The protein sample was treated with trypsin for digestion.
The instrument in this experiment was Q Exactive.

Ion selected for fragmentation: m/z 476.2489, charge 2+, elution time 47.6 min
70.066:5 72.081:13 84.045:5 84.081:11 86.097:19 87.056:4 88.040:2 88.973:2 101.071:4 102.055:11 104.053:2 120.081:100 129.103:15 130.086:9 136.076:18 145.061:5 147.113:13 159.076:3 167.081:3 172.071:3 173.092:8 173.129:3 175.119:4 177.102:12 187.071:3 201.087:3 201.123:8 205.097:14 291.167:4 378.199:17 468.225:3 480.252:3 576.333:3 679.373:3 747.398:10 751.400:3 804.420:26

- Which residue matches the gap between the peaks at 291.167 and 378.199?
  The gap amounts to 87.032; the matching residue is serine (S) at residue mass 87.032.

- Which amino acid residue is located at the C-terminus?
  K, that is, lysine.

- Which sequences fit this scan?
  FGGNVVSSGK
Estimated confidence: 99%
Alternatives: none

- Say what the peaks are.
  72.081 is immonium V, 84.081 is immonium K-NH3, 87.056 is immonium N, 120.081 is immonium F, 129.103 is y1-H2O+, 130.086 is y1-NH3+, 145.061 is SG internal, 147.113 is y1+, 172.071 is GN internal, 177.102 is a2+, 205.097 is b2+, 291.167 is y3+, 378.199 is y4+, 576.333 is y6+, 747.398 is y8+, 804.420 is y9+

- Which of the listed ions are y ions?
  y1, y3, y4, y6, y8 and y9.

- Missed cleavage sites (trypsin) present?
  No site was missed.

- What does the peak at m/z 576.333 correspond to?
  That's y6+ at m/z 576.333, in other words the last 6 residues (VVSSGK), charge 1+.

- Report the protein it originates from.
  Peptidase A1 domain-containing protein (THAPSDRAFT_41632, B8C7E4, Thalassiosira pseudonana), residues 285 to 294.